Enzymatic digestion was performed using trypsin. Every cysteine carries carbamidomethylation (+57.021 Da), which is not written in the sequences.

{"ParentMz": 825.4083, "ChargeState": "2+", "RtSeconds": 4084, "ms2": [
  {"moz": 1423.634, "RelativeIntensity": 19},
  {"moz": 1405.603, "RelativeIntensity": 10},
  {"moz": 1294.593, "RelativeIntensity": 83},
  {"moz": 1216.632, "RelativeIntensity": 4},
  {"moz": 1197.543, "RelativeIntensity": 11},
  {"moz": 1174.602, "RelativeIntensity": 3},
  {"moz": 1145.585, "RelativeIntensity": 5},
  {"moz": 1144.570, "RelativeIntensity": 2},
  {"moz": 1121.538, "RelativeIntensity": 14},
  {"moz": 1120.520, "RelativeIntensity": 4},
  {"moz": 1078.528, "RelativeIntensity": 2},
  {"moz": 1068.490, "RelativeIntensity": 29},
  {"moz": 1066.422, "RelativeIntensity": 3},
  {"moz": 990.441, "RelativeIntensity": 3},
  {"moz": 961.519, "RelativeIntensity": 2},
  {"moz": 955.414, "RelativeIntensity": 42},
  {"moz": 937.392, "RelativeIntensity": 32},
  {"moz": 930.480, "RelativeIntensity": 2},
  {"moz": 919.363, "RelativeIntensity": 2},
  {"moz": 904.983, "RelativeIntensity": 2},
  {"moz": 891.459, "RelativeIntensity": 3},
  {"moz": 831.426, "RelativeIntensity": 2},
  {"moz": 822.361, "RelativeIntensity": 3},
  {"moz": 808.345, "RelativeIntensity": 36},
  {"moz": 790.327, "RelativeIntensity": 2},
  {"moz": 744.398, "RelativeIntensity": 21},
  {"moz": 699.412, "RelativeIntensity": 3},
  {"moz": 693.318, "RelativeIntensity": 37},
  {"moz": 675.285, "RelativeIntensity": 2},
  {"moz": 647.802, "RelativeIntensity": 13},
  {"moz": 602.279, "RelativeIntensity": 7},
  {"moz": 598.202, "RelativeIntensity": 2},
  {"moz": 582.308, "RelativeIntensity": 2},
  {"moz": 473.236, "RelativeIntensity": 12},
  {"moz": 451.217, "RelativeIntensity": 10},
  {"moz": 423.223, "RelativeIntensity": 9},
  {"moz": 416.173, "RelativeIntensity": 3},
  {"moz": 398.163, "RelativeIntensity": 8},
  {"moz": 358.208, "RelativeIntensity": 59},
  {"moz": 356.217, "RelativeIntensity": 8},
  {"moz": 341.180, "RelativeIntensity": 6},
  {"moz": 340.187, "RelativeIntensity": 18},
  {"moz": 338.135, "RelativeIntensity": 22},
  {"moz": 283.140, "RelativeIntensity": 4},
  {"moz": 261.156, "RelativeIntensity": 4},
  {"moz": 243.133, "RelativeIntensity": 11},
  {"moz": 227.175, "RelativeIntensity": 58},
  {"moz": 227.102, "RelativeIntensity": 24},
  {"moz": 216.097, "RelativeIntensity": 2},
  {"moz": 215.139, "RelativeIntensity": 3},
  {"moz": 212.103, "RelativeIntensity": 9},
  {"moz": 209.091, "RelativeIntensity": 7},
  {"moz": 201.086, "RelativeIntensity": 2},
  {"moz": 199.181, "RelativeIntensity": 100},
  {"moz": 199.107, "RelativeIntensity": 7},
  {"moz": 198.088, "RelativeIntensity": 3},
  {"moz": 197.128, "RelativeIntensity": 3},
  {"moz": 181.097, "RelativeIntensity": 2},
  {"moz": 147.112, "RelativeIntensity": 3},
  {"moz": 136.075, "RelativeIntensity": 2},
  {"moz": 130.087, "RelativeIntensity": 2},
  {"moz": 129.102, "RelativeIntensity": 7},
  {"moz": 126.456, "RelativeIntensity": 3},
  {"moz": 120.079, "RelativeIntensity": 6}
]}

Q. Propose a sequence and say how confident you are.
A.
- LIEPELFDGYDPNK	0.99

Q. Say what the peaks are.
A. 199.181 a2 | 1294.593 y11 | 358.208 y3 | 227.175 b2 | 955.414 y8 | 693.318 y6 | 808.345 y7 | 937.392 y8-18 | 1068.490 y9 | 227.102 internal-EP | 1423.634 y12 | 340.187 internal-IEP | 647.802 y11^2 | 473.236 y4 | 1197.543 y10 | 243.133 internal-IE | 212.103 internal-PN | 356.217 b3 | 209.091 internal-EP-18 | 199.107 internal-EP-28 | 129.102 y1-18 | 602.279 internal-PELFD | 341.180 y3-17 | 120.079 imm F | 261.156 y2 | 147.112 y1 | 215.139 internal-IE-28 | 790.327 y7-18 | 136.075 imm Y | 582.308 b5 | 130.087 y1-17

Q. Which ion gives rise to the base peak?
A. The peak at m/z 199.181 is a2: the first 2 residues (LI), charge 1+, minus CO.